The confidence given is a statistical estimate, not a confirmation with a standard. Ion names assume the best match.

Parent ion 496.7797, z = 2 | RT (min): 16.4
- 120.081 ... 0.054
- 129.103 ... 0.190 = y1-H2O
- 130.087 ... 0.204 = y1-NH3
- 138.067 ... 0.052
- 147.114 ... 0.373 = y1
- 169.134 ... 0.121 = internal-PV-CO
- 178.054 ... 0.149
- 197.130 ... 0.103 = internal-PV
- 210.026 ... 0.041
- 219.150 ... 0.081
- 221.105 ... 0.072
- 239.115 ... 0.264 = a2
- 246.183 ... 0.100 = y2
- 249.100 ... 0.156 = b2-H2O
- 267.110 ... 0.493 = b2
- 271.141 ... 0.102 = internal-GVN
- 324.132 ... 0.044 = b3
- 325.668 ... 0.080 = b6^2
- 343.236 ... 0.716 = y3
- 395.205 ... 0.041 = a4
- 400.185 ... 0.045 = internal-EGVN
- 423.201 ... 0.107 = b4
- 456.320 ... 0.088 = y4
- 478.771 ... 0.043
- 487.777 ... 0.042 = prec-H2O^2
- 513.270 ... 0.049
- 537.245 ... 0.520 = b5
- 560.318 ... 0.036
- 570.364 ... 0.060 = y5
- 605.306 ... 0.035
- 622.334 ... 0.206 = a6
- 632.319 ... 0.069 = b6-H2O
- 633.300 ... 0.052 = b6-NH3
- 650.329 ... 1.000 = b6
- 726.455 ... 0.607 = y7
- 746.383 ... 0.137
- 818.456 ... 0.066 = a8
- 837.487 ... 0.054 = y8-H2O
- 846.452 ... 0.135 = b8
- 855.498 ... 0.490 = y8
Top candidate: HEGVNLPVK
Confidence in the match: 99%
Elemental formula: C44H73N13O13
Calculated monoisotopic mass: 991.5451 Da
Matched intensity: 90%
Bonds covered: 8 of 8
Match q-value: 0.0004
Neutral mass: 991.545 Da

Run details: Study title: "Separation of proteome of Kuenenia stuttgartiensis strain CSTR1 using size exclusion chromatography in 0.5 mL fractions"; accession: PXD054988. Sample species: Candidatus Kuenenia stuttgartensis. The sample: run type: fraction series; strain: CSTR1; material: cell extract; extract: size exclusion fraction F18 (0.5 mL); fraction: F18. The protease used was trypsin. For these measurements the instrument was Orbitrap Fusion and fragmentation was done by HCD.